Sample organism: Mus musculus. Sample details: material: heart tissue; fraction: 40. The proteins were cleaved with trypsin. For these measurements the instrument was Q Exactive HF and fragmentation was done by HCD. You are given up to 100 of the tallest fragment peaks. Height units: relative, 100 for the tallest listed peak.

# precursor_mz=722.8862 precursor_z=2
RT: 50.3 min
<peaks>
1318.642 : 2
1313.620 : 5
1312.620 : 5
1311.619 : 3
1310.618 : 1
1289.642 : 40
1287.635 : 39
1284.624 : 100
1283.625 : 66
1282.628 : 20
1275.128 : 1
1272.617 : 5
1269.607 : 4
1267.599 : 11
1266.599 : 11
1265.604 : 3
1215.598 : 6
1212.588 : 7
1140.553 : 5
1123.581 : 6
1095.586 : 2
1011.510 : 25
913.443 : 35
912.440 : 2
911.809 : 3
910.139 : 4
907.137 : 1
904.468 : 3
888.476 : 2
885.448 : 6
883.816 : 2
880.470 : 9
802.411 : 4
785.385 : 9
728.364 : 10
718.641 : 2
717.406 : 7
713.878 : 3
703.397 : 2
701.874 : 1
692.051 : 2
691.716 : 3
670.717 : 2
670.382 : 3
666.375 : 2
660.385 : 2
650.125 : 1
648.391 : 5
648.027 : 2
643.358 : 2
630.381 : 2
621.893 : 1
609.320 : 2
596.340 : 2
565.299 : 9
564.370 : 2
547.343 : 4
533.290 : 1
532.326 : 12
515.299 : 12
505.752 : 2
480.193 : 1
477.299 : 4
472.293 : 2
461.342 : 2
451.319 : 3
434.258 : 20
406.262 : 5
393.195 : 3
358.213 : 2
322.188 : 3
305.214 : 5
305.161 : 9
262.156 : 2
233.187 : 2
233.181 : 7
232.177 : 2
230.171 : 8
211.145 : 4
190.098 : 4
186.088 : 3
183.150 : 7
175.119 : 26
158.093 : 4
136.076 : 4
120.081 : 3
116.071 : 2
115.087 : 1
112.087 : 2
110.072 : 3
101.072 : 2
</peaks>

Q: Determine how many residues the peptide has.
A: 9 residues long.

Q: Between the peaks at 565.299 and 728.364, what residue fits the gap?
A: The interval measures 163.065 and matches tyrosine (Y), residue mass 163.063.

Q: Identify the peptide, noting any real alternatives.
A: (tmtpro)-EMYGQPIFR (high, 99%)

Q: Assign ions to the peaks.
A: {"175.119": "y1", "322.188": "y2", "532.326": "y4", "660.385": "y5", "717.406": "y6", "880.470": "y7", "1011.510": "y8", "434.258": "b1", "565.299": "b2", "728.364": "b3", "785.385": "b4", "913.443": "b5", "1123.581": "b7", "158.093": "y1-NH3", "305.161": "y2-NH3", "515.299": "y4-NH3", "643.358": "y5-NH3", "406.262": "a1", "885.448": "a5", "1095.586": "a7", "713.878": "parent-H2O++", "358.213": "PIF internal", "480.193": "MYGQ internal", "101.072": "Imm-Q", "112.087": "Imm-R-NH3", "120.081": "Imm-F", "136.076": "Imm-Y", "305.214": "tag ion"}

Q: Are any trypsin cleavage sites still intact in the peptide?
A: No, none.

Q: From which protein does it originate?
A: Sodium/calcium exchanger 1 (Slc8a1, P70414), residues 651 to 659.